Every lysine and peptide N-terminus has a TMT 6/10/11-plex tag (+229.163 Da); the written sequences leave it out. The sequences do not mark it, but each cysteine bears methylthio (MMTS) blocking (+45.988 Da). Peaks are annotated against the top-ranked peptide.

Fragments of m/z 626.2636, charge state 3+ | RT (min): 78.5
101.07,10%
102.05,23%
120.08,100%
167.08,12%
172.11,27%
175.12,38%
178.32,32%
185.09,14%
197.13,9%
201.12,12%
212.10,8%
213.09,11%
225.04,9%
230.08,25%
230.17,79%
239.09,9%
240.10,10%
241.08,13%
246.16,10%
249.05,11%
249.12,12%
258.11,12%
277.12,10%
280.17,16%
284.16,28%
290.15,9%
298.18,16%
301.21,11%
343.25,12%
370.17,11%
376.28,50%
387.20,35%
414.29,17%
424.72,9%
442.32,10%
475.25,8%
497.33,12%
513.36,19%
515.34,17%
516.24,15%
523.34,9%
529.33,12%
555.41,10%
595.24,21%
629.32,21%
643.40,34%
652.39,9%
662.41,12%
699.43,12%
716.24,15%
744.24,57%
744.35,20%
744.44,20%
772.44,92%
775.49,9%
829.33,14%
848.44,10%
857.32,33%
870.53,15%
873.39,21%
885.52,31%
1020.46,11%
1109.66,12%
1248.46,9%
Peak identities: [(175.12, "y1"), (290.15, "y2"), (387.20, "y3"), (516.24, "y4"), (629.32, "y5"), (744.35, "y6"), (873.39, "y7"), (1020.46, "y8"), (595.24, "b3"), (744.24, "b4"), (857.32, "b5"), (1248.46, "b8"), (370.17, "y3-NH3"), (716.24, "a4"), (829.33, "a5"), (102.05, "imm(E)"), (120.08, "imm(F)"), (230.17, "intact tag")]
Ranking:
* ESCCIFEDLEPDR (confidence 99%)
Modifications: only the fixed ones | Formula: C74[13C]4H122N17[15N]O27S4 | Calculated mass: 1875.7714 Da | Precursor error: -1.3 ppm | Explained intensity: 41% | Cleavages seen: 10 of 12 | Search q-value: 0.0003 | Observed mass: 1875.769 Da | Stretches of unproven order: E1-C3

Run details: Sample organism: Mus musculus. Sample details: strain: C57BL/6J; material: quadriceps muscle; extract: TiO2 phosphopeptide enrichment (acetyl-lysine flow-through); sex: female; mixed groups: young, aged, aged + Corylin, pooled reference. Digestion: trypsin. The instrument in this experiment was Orbitrap Fusion Lumos.